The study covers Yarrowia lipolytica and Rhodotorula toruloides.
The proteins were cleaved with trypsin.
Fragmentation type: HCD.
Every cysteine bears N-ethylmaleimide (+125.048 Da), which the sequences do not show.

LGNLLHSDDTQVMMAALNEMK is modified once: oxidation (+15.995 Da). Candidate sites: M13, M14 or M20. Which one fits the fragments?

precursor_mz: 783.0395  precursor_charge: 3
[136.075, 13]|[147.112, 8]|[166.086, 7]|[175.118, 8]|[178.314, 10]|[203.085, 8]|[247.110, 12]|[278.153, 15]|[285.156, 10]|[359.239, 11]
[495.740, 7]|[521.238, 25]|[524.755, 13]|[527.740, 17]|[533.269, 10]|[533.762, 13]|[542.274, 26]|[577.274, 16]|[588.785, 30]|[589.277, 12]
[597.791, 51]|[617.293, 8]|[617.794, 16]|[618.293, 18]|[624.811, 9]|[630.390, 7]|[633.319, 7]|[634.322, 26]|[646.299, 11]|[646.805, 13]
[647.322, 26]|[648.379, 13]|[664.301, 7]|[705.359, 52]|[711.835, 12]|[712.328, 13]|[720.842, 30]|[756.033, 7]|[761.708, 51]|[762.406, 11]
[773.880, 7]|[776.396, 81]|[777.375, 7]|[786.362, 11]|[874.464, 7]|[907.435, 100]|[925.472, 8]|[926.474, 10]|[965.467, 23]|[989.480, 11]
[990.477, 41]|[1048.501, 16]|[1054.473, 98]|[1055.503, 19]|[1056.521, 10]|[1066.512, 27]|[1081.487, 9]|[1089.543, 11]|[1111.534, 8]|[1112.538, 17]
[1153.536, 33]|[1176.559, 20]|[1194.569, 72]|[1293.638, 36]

So it is M13: LGNLLHSDDTQVM(+15.99)MAALNEMK. There is a fit between b13++ at 720.842 and y8 at 907.435 and M13, and none between b13++ at 720.842 and y8 at 907.435 and M14. Modification at M13 explains y6 at 705.359, y7 at 776.396 and y8 at 907.435; modification at M20 does not.

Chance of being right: 0.99
Peak annotations: 147.112: y1; 278.153: y2; 521.238: y4; 634.322: y5; 705.359: y6; 776.396: y7; 907.435: y8; 1054.473: y9; 527.740: y9++; 1153.536: y10; 577.274: y10++; 285.156: b3; 648.379: b6; 965.467: b9; 1066.512: b10; 533.762: b10++; 1194.569: b11; 597.791: b11++; 1293.638: b12; 647.322: b12++; 720.842: b13++; 786.362: b14++; 617.293: y5-NH3; 990.477: y9-CH4SO; 495.740: y9-CH4SO++; 1089.543: y10-CH4SO; 1048.501: b10-H2O; 524.755: b10-H2O++; 1176.559: b11-H2O; 588.785: b11-H2O++; 589.277: b11-NH3++; 711.835: b13-H2O++; 712.328: b13-NH3++; 761.708: parent-CH4SO+++; 203.085: int(MA); 247.110: int(VM(+15.99))
Likely co-fragmented peptide: YRVETLYEGPM(+15.99)DDESAIAIR/3 at m/z 782.04, with 175.118: y1; 359.239: y3; 630.390: y6; 874.464: y8; 925.472: b7; 1111.534: b9